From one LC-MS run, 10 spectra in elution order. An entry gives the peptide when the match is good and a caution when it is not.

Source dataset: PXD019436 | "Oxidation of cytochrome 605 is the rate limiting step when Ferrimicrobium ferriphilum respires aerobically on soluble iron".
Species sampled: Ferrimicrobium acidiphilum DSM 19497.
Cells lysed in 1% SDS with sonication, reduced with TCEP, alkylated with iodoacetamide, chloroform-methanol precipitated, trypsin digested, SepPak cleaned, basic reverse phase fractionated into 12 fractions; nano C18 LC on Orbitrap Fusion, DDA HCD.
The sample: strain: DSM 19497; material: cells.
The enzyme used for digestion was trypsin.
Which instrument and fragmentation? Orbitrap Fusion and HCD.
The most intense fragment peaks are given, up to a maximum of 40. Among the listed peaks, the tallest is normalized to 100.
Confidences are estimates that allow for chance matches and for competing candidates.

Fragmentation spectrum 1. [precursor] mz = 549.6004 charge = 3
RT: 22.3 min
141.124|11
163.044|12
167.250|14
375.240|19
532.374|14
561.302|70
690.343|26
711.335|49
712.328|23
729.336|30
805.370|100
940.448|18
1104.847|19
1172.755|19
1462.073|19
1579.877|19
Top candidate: ELKN(deam)QDIDEGEISR
Match confidence: leaning
Alternative assignments: ELKNQ(deam)DIDEGEISR (doubtful)
Assignments for the first candidate:
- 375.24: y3
- 561.30: y5
- 690.34: y6
- 805.37: y7
- 729.34: b6
- 711.34: b6-H2O
- 712.33: b6-NH3

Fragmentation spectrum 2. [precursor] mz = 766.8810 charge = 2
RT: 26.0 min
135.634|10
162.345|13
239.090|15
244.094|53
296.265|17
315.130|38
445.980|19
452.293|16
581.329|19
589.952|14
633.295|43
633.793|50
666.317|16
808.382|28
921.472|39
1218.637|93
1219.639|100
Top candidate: NEAPTVIAAESSTSR
Match confidence: fairly confident
Alternative assignments: none found
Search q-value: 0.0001; Cleavage: one end was not made by the enzyme; Order not shown by the fragments: N1-E2, P4-V6, E10-R15
Assignments:
- 666.32: y6
- 808.38: y8
- 921.47: y9
- 1218.64: y12
- 244.09: b2
- 315.13: b3
- 1219.64: y12+i

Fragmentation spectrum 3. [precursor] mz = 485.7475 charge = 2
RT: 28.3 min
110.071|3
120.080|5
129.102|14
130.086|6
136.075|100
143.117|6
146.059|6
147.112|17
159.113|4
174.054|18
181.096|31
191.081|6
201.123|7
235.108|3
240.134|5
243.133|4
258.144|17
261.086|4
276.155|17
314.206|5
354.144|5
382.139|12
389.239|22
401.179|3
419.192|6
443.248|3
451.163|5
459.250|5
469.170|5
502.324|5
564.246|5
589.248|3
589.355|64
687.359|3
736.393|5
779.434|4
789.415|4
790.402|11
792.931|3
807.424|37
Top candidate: YW(diox)SIIEK
Match confidence: fairly confident
Alternative assignments: none found
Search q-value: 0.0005; Order not shown by the fragments: none
Assignments:
- 147.11: y1
- 276.16: y2
- 389.24: y3
- 502.32: y4
- 589.36: y5
- 807.42: y6
- 382.14: b2
- 469.17: b3
- 129.10: y1-H2O
- 130.09: y1-NH3
- 258.14: y2-H2O
- 789.42: y6-H2O
- 790.40: y6-NH3
- 451.16: b3-H2O
- 564.25: b4-H2O
- 354.14: a2
- 201.12: internal SI
- 243.13: internal IE
- 314.21: internal SII
- 401.18: internal W(diox)SI-H2O
- 419.19: internal W(diox)SI
- 443.25: internal SIIE
- 136.08: Y immonium

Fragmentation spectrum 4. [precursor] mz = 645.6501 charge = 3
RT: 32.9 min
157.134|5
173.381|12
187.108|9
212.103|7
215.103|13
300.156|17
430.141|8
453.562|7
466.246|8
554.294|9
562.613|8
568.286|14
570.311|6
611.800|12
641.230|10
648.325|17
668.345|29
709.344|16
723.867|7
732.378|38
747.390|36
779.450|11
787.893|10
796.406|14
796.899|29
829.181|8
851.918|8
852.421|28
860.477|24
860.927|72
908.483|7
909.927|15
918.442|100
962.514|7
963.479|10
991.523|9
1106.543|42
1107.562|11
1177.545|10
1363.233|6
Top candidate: VDQQ(deam)QLDRLEGWYQR
Match confidence: tentative
Alternative assignments: VDQ(deam)QQLDRLEGWYQR (tentative)
Positional isomers that this scan does not fully resolve.
Assignments for the first candidate:
- 466.25: y3
- 709.34: y5
- 1107.56: y8
- 554.29: y8^2
- 611.80: y9^2
- 668.35: y10^2
- 732.38: y11^2
- 796.90: y12^2
- 860.93: y13^2
- 918.44: y14^2
- 215.10: b2
- 723.87: y11-NH3^2
- 787.89: y12-H2O^2
- 851.92: y13-H2O^2
- 852.42: y13-NH3^2
- 909.93: y14-NH3^2
- 187.11: a2
- 300.16: internal LEG

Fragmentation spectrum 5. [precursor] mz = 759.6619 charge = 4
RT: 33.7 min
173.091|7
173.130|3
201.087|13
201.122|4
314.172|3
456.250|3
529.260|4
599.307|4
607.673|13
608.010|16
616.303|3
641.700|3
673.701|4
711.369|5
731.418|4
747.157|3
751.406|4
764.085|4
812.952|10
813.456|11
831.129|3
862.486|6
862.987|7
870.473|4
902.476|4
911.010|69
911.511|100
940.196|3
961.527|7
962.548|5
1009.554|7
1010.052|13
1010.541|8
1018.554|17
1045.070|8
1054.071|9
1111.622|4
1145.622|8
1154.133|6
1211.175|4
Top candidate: AELNTSLSLANTPVYSNN(deam)NKTVTITLKK
Match confidence: doubtful
Alternative assignments: AELNTSLSLANTPVYSN(deam)NNKTVTITLKK (doubtful); AELNTSLSLANTPVYSNNN(deam)KTVTITLKK (doubtful)
Positional isomers that this scan does not fully resolve.
Assignments for the first candidate:
- 731.42: y13^2
- 812.95: y14^2
- 862.49: y15^2
- 911.01: y16^2
- 607.67: y16^3
- 961.53: y17^2
- 1018.55: y18^2
- 1054.07: y19^2
- 1154.13: y21^2
- 201.09: b2
- 314.17: b3
- 529.26: b5
- 616.30: b6
- 1009.55: y18-H2O^2
- 1010.05: y18-NH3^2
- 1045.07: y19-H2O^2
- 1145.62: y21-NH3^2
- 711.37: b7-H2O
- 173.09: a2
- 173.13: internal SL-CO
- 201.12: internal SL
- 608.01: y16^3+i
- 813.46: y14^2+i
- 862.99: y15^2+i
- 911.51: y16^2+i

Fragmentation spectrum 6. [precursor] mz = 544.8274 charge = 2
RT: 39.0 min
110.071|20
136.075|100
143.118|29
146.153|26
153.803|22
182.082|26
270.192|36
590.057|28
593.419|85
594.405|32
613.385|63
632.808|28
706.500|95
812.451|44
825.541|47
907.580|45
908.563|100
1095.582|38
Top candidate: IRPILLSNY
Match confidence: confident
Alternative assignments: none found
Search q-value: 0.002; Cleavage: one end was not made by the enzyme; Order not shown by the fragments: I1-R2, P3-L5, S7-N8
Assignments:
- 182.08: y1
- 270.19: b2
- 593.42: b5
- 706.50: b6
- 907.58: b8
- 136.08: Y immonium

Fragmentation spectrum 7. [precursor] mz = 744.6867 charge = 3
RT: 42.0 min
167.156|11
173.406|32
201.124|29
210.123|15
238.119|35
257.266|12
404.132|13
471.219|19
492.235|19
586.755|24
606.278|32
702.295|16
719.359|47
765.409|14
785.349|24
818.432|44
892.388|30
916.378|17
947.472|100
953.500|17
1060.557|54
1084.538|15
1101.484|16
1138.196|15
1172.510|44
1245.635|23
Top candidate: DLGGGAGADAMANALEVINTDEK
Match confidence: confident
Alternative assignments: none found
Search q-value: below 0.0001; Cleavage: one end was not made by the enzyme; Order not shown by the fragments: D1-A6, G7-A10, T20-K23
Assignments:
- 492.24: y4
- 606.28: y5
- 719.36: y6
- 818.43: y7
- 947.47: y8
- 1060.56: y9
- 1245.64: y11
- 471.22: b6
- 785.35: b10
- 916.38: b11
- 1101.48: b13
- 1172.51: b14
- 201.12: a2

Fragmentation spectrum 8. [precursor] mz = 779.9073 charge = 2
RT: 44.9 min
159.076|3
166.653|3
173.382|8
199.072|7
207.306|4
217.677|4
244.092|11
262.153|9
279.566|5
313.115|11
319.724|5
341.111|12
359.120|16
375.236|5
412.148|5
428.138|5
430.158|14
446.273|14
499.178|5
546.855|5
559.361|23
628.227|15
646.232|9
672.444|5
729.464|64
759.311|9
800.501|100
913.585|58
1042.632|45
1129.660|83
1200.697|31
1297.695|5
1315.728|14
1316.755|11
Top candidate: N(deam)GADASEIAGLLALSR
Match confidence: confident
Alternative assignments: none found
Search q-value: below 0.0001; Order not shown by the fragments: N1-A3, S15-R16
Assignments:
- 262.15: y2
- 375.24: y3
- 446.27: y4
- 559.36: y5
- 672.44: y6
- 729.46: y7
- 800.50: y8
- 913.59: y9
- 1042.63: y10
- 1129.66: y11
- 1200.70: y12
- 1315.73: y13
- 244.09: b3
- 359.12: b4
- 430.16: b5
- 646.23: b7
- 759.31: b8
- 341.11: b4-H2O
- 412.15: b5-H2O
- 499.18: b6-H2O
- 628.23: b7-H2O
- 159.08: internal AS

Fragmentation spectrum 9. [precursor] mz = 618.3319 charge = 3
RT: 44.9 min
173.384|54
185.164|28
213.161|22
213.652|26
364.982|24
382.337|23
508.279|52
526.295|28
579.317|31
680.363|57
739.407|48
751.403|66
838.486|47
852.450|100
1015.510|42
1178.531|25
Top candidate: IVGGQAVNVYTATAPYTK
Match confidence: confident
Alternative assignments: none found
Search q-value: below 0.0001; Cleavage: one end was not made by the enzyme; Order not shown by the fragments: I1-V2, G3-A6, V7-N8, P15-K18
Assignments:
- 508.28: y4
- 579.32: y5
- 680.36: y6
- 751.40: y7
- 852.45: y8
- 1015.51: y9
- 213.16: b2
- 526.30: b6
- 739.41: b8
- 838.49: b9
- 185.16: a2

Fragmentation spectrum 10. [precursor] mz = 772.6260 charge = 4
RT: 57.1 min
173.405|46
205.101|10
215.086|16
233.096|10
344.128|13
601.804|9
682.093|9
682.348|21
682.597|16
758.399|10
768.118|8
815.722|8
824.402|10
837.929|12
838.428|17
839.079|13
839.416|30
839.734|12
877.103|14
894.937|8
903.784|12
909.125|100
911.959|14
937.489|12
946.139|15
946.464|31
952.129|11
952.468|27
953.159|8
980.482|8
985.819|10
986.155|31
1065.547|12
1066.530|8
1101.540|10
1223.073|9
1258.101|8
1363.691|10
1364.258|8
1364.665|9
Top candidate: MTEPLAELENHFPEVFHQLMEIFER with an M+1 precursor
Match confidence: fairly confident
Alternative assignments: none found
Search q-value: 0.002; Order not shown by the fragments: P4-L5, A6-L8, E9-F12, P13-F16, M20-R25
Assignments:
- 824.40: y6
- 937.49: y7
- 1065.55: y8
- 601.80: y9^2
- 837.93: y13^2
- 1101.54: y17^2
- 1258.10: y20^2
- 839.08: y20^3
- 909.13: y22^3
- 682.09: y22^4
- 952.13: y23^3
- 985.82: y24^3
- 233.10: b2
- 215.09: b2-H2O
- 344.13: b3-H2O
- 205.10: a2
- 768.12: p-NH3^4
- 682.35: y22^4+i
- 682.60: y22^4+2i
- 838.43: y13^2+i
- 839.42: y20^3+i
- 952.47: y23^3+i
- 986.16: y24^3+i